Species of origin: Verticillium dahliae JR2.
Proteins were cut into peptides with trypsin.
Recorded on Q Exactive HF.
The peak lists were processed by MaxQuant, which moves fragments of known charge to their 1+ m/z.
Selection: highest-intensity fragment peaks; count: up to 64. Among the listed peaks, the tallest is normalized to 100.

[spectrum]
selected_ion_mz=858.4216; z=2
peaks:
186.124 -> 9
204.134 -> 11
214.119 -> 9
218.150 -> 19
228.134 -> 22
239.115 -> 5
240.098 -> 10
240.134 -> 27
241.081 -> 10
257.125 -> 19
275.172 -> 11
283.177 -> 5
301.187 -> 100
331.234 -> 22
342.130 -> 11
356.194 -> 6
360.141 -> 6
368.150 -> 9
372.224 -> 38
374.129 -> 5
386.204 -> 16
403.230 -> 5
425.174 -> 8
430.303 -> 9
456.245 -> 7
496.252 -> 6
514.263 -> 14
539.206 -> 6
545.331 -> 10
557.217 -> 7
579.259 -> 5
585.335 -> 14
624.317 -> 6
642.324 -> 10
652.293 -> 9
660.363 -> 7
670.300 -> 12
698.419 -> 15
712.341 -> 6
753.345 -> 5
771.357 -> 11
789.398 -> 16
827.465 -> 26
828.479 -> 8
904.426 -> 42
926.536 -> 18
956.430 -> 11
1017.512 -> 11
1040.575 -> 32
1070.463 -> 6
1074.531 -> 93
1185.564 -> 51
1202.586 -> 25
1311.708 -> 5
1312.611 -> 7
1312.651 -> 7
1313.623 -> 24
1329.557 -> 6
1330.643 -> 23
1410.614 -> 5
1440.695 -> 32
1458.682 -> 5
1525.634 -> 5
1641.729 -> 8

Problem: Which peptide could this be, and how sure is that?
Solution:
* ASVQQQGLDEDDVLAK (confidence 0.90)

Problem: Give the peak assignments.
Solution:
* 218.150 = y2
* 228.134 = VQ internal
* 240.134 = b3-H2O
* 257.125 = QQ internal
* 331.234 = y3
* 356.194 = VQQ internal
* 386.204 = b4
* 430.303 = y4
* 496.252 = b5-H2O
* 514.263 = b5
* 545.331 = y5
* 624.317 = b6-H2O
* 642.324 = b6
* 660.363 = y6
* 789.398 = y7
* 904.426 = y8
* 1017.512 = y9
* 1074.531 = y10
* 1185.564 = y11-NH3
* 1202.586 = y11
* 1312.651 = y12-H2O
* 1313.623 = y12-NH3
* 1330.643 = y12
* 1440.695 = y13-H2O

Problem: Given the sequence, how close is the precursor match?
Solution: The calculated m/z equals 858.4260; accordingly, the error equals -5.1 ppm.